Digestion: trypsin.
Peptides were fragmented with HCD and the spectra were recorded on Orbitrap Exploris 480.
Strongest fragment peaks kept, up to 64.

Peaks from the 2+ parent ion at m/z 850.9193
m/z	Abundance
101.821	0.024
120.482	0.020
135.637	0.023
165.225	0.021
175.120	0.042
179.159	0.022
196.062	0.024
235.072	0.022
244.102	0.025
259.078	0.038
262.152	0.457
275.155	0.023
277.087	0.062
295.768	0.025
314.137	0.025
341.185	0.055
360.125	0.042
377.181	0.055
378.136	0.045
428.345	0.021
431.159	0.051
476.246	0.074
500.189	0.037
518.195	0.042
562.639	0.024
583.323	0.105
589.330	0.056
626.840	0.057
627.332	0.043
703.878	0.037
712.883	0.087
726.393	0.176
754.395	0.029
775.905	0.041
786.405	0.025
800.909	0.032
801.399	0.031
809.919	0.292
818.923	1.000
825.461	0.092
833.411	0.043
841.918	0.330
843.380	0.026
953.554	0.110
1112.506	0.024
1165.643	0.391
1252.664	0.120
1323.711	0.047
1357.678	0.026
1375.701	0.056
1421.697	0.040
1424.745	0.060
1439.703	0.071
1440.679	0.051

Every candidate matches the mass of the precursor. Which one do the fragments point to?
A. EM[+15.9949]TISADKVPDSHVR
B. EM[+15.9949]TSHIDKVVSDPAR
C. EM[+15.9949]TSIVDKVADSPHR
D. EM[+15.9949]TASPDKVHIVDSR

The answer is EM[+15.9949]TASPDKVHIVDSR, option D. Count of matched b and y ions: 7 for A, 7 for B, 7 for C and 20 for D.

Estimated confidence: 99%
Annotation:
- 175.120: y1
- 262.152: y2
- 377.181: y3
- 476.246: y4
- 589.330: y5
- 726.393: y6
- 825.461: y7
- 953.554: y8
- 1165.643: y10
- 583.323: y10²⁺
- 1252.664: y11
- 626.840: y11²⁺
- 1323.711: y12
- 1424.745: y13
- 712.883: y13²⁺
- 786.405: y14²⁺
- 277.087: b2
- 378.136: b3
- 1112.506: b10
- 1439.703: b13
- 703.878: y13-H2O²⁺
- 259.078: b2-H2O
- 314.137: b3-CH4SO
- 360.125: b3-H2O
- 431.159: b4-H2O
- 518.195: b5-H2O
- 1375.701: b13-CH4SO
- 1421.697: b13-H2O
- 818.923: prec-CH4SO²⁺
- 841.918: prec-H2O²⁺
- 341.185: int PDK